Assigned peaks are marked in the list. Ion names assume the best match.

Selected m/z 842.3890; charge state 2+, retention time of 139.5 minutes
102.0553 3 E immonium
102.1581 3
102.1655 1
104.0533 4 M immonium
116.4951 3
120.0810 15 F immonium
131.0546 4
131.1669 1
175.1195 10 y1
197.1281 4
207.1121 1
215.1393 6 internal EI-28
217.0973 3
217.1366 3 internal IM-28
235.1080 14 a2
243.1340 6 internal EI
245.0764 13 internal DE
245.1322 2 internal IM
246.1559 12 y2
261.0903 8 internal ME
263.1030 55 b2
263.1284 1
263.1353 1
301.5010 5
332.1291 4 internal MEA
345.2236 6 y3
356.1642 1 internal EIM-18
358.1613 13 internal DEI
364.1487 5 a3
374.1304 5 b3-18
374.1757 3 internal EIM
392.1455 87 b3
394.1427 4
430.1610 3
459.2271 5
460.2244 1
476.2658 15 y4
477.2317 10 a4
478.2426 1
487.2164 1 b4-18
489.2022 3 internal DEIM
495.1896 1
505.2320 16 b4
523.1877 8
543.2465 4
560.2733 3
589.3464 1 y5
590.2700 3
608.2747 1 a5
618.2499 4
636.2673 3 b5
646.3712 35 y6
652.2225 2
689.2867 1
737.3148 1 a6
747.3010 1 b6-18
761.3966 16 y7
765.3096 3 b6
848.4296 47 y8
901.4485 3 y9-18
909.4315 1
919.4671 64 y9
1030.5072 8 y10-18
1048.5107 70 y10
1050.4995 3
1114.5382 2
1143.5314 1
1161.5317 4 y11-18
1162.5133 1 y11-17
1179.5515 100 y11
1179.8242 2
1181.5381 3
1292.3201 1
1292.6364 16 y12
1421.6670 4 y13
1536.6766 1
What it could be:
#1 FDEIMEASDGIMVAR: very strong
Modifications: none
Formula: C71H114N18O25S2
Error: -0.6 ppm
Bonds covered: 13 of 14

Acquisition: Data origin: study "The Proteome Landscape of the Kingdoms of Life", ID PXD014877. Sample details: organism: Gallus gallus; fraction: high-pH fraction 7. enzyme=trypsin. Acquisition details: instrument Q Exactive, fragmentation HCD.